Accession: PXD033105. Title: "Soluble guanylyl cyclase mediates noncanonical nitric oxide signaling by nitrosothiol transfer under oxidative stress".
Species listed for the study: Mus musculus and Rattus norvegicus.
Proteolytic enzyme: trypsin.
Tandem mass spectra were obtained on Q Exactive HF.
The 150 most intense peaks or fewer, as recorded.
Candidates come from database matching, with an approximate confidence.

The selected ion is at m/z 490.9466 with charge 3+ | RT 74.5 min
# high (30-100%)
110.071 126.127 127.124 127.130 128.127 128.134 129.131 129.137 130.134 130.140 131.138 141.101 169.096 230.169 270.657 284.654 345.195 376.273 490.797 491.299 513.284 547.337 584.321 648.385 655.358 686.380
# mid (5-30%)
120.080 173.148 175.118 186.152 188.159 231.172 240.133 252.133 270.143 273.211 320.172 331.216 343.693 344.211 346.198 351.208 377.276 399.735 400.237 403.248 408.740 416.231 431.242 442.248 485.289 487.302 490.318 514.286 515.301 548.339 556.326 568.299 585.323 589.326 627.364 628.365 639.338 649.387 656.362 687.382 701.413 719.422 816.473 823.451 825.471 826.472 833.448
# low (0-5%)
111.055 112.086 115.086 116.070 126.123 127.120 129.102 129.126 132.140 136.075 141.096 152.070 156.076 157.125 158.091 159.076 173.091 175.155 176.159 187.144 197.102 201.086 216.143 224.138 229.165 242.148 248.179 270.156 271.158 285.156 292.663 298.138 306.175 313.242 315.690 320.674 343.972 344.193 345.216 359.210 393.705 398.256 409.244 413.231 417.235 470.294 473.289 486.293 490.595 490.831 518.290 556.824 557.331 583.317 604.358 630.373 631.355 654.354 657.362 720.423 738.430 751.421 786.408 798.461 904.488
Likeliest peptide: [+229.1629]-DPAAAPATGNK[+229.1629] [very high, 99%]
Modified residues: a TMT 6/10/11-plex tag on the N-terminus and a TMT 6/10/11-plex tag on K11
Explained intensity: 68%
Bonds covered: 9 of 10
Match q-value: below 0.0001
Observed mass: 1469.818 Da
Order not shown by the fragments: G9-N10
Peak identities: 376.273 (y1), 547.337 (y3), 648.385 (y4), 719.422 (y5), 816.473 (y6), 408.740 (y6++), 515.301 (y9++), 345.195 (b1), 442.248 (b2), 513.284 (b3), 584.321 (b4), 655.358 (b5), 823.451 (b7), 473.289 (y2-NH3), 630.373 (y4-H2O), 631.355 (y4-NH3), 315.690 (y4-H2O++), 701.413 (y5-H2O), 351.208 (y5-H2O++), 798.461 (y6-H2O), 399.735 (y6-H2O++), 485.289 (a3), 556.326 (a4), 627.364 (a5), 141.101 (internal PA-CO), 159.076 (internal TG), 169.096 (internal PA), 173.091 (internal AT), 240.133 (internal PAA), 252.133 (internal PAT-H2O), 270.143 (internal PAT), 230.169 (tag ion), 126.123 (reporter ion), 126.127 (reporter ion), 127.120 (reporter ion), 127.124 (reporter ion), 127.130 (reporter ion), 128.127 (reporter ion), 128.134 (reporter ion), 129.126 (reporter ion), 129.131 (reporter ion), 129.137 (reporter ion), 130.134 (reporter ion), 130.140 (reporter ion), 131.138 (reporter ion), 132.140 (reporter ion M+1), 231.172 (tag ion M+1), 346.198 (b1 M+1), 377.276 (y1 M+1), 400.237 (y6-H2O++ M+1), 409.244 (y6++ M+1), 486.293 (a3 M+1), 514.286 (b3 M+1), 548.339 (y3 M+1), 557.331 (a4 M+1), 585.323 (b4 M+1), 628.365 (a5 M+1), 649.387 (y4 M+1), 656.362 (b5 M+1), 657.362 (b5 M+2), 720.423 (y5 M+1)